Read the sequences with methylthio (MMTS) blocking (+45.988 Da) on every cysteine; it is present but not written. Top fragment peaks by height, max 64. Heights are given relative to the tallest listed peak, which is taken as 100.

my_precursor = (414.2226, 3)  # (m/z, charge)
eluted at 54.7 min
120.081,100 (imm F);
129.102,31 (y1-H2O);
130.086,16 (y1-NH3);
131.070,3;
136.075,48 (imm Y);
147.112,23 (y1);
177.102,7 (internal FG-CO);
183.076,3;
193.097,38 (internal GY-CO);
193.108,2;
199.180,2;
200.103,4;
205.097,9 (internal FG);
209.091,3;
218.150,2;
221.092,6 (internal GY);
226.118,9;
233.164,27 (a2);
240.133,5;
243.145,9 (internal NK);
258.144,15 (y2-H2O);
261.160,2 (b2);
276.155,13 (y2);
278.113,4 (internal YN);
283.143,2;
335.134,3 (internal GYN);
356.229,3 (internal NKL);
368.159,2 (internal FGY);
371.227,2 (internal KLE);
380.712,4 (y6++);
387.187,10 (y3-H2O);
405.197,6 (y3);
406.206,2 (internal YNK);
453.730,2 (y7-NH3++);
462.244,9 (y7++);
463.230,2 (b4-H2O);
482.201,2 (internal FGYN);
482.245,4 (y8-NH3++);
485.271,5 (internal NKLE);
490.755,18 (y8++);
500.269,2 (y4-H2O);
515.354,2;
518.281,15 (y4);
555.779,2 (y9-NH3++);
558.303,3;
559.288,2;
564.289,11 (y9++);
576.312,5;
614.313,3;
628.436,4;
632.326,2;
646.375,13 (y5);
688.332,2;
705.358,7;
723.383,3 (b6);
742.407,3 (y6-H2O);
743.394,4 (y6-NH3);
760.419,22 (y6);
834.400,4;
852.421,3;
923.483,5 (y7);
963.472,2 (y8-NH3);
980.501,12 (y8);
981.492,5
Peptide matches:
- LFGYNKLEEK, tentative
- IFGYNKLEEK, tentative
The sequence fits with Ile and with Leu.
Observed mass: 1239.646 Da

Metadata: This one is from Marchantia polymorpha. Digestion of the proteins employed trypsin. Which instrument and fragmentation? Orbitrap Exploris 480 and HCD.